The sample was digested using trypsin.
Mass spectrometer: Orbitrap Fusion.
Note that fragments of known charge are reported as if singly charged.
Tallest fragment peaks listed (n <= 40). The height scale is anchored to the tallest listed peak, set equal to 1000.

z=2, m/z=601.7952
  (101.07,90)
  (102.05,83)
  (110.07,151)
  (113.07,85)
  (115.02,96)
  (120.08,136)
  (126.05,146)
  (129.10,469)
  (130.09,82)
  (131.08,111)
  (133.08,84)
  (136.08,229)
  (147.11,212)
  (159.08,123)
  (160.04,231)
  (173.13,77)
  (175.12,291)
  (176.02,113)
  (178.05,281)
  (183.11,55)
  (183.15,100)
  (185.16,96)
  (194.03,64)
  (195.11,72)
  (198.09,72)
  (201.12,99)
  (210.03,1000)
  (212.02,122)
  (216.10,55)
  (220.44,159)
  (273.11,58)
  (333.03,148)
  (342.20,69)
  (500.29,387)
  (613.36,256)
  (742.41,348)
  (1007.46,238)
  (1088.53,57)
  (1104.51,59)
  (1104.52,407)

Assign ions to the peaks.
175.12 → y1 +R
500.29 → y4 +PLD
613.36 → y5 +L
742.41 → y6 +E
159.08 → b2 +GT
216.10 → b3 +G
198.09 → b3-H2O
131.08 → a2
102.05 → immonium E

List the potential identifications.
GTGNMELPLDR (confidence 99%)

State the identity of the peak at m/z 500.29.
m/z 500.29: y4, the last 4 residues (PLDR), charge 1+.